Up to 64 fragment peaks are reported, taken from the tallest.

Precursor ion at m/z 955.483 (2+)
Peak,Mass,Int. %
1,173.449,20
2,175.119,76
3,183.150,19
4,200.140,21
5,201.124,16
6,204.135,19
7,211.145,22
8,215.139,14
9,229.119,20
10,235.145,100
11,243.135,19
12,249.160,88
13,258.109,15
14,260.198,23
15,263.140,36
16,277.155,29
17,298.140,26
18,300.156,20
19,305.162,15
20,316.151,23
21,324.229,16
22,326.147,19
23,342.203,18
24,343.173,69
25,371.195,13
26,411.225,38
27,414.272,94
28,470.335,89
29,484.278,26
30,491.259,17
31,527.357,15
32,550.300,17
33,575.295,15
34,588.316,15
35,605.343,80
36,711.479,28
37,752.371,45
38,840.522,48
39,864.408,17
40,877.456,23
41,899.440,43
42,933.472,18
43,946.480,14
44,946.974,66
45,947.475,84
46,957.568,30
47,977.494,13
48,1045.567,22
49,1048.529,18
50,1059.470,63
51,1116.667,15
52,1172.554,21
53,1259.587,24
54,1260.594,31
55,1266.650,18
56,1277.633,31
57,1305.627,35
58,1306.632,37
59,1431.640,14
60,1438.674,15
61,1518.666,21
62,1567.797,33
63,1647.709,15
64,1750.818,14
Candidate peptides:
  RADMGIGYLAQEPSVFR (0.90)
Calculated monoisotopic mass: 1908.9516 Da
Bonds covered: 7 of 16
Protein match: ABC transporter, ATP-binding protein (HMPREF0397_0631, D5RBP6)
Position in protein: 75-91
Protein's organism: Fusobacterium nucleatum
Precursor neutral mass: 1908.951 Da
Order not fixed by the main ion series: R1-D3, M4-I6, G7-Y8, Q11-E12, P13-F16
Fragment assignments:
175.12  y1
605.34  y5
1266.65  y11
1567.80  y14
343.17  b3
864.41  b8
977.49  b9
1048.53  b10
1305.63  b12
305.16  y2-NH3
491.26  y4-NH3
588.32  y5-NH3
326.15  b3-NH3
1277.63  a12
946.48  parent-H2O++
946.97  parent-NH3++
947.48  parent-NH3++ 13C
1306.63  b12 13C

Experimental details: In terms of species, the sample is from Fusobacterium nucleatum subsp. nucleatum ATCC 23726. Recorded for this sample: strain: ATCC 23726; material: cells; genome: NZ_CP028109.1. Peptides were generated by digestion with trypsin. MS instrument: Orbitrap Fusion | fragmentation: HCD.